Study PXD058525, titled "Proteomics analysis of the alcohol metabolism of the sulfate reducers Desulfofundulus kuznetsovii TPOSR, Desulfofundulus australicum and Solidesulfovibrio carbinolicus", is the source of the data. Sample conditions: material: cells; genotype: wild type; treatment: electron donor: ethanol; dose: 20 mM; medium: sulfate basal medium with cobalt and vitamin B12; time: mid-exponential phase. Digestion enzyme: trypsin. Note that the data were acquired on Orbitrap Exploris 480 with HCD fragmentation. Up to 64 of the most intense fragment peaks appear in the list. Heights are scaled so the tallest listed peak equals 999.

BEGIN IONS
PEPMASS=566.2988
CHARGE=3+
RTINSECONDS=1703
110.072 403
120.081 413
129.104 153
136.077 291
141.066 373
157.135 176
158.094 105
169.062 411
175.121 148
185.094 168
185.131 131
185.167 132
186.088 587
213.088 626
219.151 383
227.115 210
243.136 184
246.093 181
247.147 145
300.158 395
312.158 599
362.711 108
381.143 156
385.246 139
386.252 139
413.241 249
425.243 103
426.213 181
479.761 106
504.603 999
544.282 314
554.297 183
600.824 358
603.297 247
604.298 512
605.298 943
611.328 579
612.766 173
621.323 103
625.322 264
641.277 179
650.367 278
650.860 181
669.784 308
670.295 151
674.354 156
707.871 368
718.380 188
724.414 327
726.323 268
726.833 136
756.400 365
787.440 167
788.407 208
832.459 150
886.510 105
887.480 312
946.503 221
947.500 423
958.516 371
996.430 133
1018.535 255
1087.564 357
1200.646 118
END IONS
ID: ANPDVIEAYLGKGAAHA [very high]
Chemical formula: C75H117N21O24 | Calculated mass: 1695.8580 Da | Error: +9.7 ppm | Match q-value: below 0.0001 | Protein: ABC transporter ATP-binding protein (C3Y92_10785, A0A4P6HNQ6) | Position in protein: 246-262 | Observed mass: 1695.875 Da
Matched peaks:
110.072  immonium H
136.077  immonium Y
158.094  a2
169.062  b2-NH3
186.088  b2
227.115  y2
312.158  PDV internal
362.711  y8²⁺
381.143  b4-NH3
413.241  VIEA internal
425.243  PDVI internal
426.213  y5
479.761  y10²⁺
504.603  y15³⁺
544.282  y11²⁺
600.824  y12²⁺
611.328  y7
625.322  PDVIEA internal
650.367  y13²⁺
707.871  y14²⁺
724.414  y8
756.400  y15²⁺
887.480  y9
958.516  y10
1087.564  y11
1200.646  y12